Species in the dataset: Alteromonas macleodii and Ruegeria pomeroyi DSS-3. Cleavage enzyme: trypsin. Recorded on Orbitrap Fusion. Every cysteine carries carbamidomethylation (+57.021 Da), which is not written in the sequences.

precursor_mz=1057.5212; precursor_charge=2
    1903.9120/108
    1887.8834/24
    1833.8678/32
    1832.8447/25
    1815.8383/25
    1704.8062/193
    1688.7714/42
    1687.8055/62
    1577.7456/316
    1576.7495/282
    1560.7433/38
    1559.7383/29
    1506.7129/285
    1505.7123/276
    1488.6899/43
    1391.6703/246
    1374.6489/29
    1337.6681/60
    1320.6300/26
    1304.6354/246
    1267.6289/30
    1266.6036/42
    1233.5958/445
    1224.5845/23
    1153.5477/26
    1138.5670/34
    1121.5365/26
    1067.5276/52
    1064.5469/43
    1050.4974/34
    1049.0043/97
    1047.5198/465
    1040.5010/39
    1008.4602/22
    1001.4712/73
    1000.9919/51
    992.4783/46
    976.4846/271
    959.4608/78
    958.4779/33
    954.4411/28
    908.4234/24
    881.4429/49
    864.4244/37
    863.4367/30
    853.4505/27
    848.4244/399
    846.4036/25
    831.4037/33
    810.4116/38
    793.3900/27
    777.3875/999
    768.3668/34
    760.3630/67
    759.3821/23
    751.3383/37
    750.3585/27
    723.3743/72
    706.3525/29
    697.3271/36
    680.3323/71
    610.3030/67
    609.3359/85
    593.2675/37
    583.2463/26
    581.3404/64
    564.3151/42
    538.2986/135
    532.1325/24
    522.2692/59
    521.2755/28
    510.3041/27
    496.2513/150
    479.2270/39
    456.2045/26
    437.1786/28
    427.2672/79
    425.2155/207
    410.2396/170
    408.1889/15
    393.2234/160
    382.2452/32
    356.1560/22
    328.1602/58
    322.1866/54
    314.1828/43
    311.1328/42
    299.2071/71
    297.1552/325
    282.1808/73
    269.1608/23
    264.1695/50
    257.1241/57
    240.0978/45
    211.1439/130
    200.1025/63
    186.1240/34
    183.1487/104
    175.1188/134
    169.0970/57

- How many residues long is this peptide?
  It contains 20 residues.

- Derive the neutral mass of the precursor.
  The calculation (m/z − 1.00728) × 2 returns 2113.028 Da.

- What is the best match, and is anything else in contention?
  LPAQQANSAWAQAPGTEAFR
Posterior probability: 99%

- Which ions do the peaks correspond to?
  175.1188 y1, 322.1866 y2, 393.2234 y3, 522.2692 y4, 680.3323 y6, 777.3875 y7, 848.4244 y8, 976.4846 y9, 1047.5198 y10, 1233.5958 y11, 1304.6354 y12, 1391.6703 y13, 1505.7123 y14, 1576.7495 y15, 1704.8062 y16, 1903.9120 y18, 1000.9919 y19 2+, 211.1439 b2, 282.1808 b3, 410.2396 b4, 538.2986 b5, 609.3359 b6, 723.3743 b7, 810.4116 b8, 881.4429 b9, 1067.5276 b10, 1138.5670 b11, 1337.6681 b13, 759.3821 y7-H2O, 760.3630 y7-NH3, 831.4037 y8-NH3, 958.4779 y9-H2O, 959.4608 y9-NH3, 1374.6489 y13-NH3, 1488.6899 y14-NH3, 1559.7383 y15-NH3, 1815.8383 y17-NH3, 908.4234 y17-NH3 2+, 992.4783 y19-NH3 2+, 264.1695 b3-H2O, 521.2755 b5-NH3, 706.3525 b7-NH3, 793.3900 b8-NH3, 863.4367 b9-H2O, 864.4244 b9-NH3, 1050.4974 b10-NH3, 1121.5365 b11-NH3, 1320.6300 b13-NH3, 183.1487 a2, 382.2452 a4, 510.3041 a5, 581.3404 a6, 853.4505 a9, 1049.0043 parent-NH3 2+, 169.0970 PA internal, 200.1025 AQ internal, 257.1241 QQ internal, 297.1552 PAQ internal, 328.1602 AQQ internal, 425.2155 PAQQ internal, 496.2513 PAQQA internal, 1506.7129 y14 isotope, 1560.7433 y15-NH3 isotope, 1577.7456 y15 isotope

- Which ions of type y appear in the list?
  y1, y2, y3, y4, y6, y7, y8, y9, y10, y11, y12, y13, y14, y15, y16, y18 and y19.